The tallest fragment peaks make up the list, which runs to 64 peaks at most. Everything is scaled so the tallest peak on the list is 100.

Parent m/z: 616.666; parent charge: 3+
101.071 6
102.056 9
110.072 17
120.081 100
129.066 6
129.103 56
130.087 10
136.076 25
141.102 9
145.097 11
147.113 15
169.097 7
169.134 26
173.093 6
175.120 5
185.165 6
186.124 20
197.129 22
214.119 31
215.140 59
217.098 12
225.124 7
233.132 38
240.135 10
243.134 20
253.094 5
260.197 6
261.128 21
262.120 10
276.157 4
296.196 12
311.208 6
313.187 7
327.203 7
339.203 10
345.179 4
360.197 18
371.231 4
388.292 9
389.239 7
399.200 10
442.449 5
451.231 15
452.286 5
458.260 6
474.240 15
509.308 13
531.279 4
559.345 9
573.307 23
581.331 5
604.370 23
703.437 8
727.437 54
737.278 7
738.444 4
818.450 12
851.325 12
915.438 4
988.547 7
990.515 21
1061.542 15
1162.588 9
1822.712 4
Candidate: M(+15.99)LVNVLTAGDDVSEKLK [high]
Theoretical neutral mass: 1846.9710 Da | Intensity explained: 39% | Bonds covered: 12 of 16 | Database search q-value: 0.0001 | Protein: Thioredoxin-like fold domain-containing protein (HMPREF9195_00896, A0AA87TFA6)
Peaks accounted for:
- y1-H2O, 129.103
- a2, 233.132
- b5, 573.307
- y5, 604.370
- b2-CH4SO, 197.129
- b2, 261.128
- y9, 990.515
- b3, 360.197
- y1, 147.113
- y10, 1061.542
- b4, 474.240
- b5-CH4SO, 509.308
- b3-CH4SO, 296.196
- y1-NH3, 130.087
- y3, 388.292
- imm(E), 102.056
- y11, 1162.588
- y6, 703.437
- internal VNV, 313.187
- internal LVN, 327.203
- internal SEKL, 458.260
- y2, 260.197
- y10^2, 531.279
- internal EKL, 371.231
- internal SEK, 345.179

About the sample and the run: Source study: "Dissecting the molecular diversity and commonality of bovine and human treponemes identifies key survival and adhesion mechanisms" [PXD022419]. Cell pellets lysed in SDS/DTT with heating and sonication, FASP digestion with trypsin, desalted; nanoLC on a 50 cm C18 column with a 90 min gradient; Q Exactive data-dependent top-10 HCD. Sample details: organism: Treponema sp. T19; material: cell pellet. The peptides result from digestion with trypsin. Data were collected on Q Exactive.